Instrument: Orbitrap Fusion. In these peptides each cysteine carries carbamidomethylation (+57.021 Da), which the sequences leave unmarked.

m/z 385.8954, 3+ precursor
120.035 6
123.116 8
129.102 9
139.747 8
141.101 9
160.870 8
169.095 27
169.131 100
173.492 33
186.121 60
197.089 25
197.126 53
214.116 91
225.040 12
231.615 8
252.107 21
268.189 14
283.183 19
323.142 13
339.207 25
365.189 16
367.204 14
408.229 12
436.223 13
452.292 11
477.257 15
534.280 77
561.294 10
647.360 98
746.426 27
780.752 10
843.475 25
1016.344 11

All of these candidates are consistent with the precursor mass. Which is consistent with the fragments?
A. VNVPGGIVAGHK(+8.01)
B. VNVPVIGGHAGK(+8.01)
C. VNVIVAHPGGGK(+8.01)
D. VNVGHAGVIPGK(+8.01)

B.

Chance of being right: 99%
Identified fragments:
169.131: int VP-CO
186.121: a2+
197.089: b2-NH3+
197.126: int VP
214.116: b2+
252.107: int GGH
283.183: y3+
323.142: int GGHA
365.189: int IGGH
477.257: y5+
534.280: y6+
647.360: y7+
746.426: y8+
843.475: y9+